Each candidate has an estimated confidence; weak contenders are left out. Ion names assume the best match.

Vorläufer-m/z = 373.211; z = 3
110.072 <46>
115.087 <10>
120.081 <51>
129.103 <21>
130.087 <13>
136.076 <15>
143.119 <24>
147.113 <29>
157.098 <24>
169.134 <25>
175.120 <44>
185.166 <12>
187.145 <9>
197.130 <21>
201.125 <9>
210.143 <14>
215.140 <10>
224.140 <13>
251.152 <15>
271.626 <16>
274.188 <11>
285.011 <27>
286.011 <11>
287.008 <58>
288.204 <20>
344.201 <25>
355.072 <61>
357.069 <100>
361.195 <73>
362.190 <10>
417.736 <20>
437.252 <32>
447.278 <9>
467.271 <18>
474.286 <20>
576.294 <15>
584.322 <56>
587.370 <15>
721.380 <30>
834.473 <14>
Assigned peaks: 175.12 -> y1 +R, 274.19 -> y2 +V, 437.25 -> y3 +Y, 584.32 -> y4 +F, 721.38 -> y5 +H, 361.20 -> y5²⁺, 834.47 -> y6 +L, 417.74 -> y6²⁺, 467.27 -> y7²⁺ +V, 344.20 -> y8³⁺ +P, 157.10 -> a2, 169.13 -> internal PV-CO, 197.13 -> internal PV, 251.15 -> internal LH, 110.07 -> Imm-H, 120.08 -> Imm-F, 136.08 -> Imm-Y
Proposed sequence: SPVLHFYVR
Estimated confidence: 0.99
Elemental formula: C54H80N14O12 | Theoretical neutral mass: 1116.6080 Da | Explained intensity: 50% | Bonds covered: 8 of 8 | Protein match: Phosphoribosylformylglycinamidine synthase (PFAS, O15067) | Location: 2-10 | Taxon: Homo sapiens | Neutral mass: 1116.611 Da

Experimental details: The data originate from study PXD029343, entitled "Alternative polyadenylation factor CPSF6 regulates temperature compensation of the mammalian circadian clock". The sample was prepared from Homo sapiens. Sample details: strain: U-2 OS; material: cells. Proteins were proteolysed with trypsin. Instrument and fragmentation method: Q Exactive HF, HCD.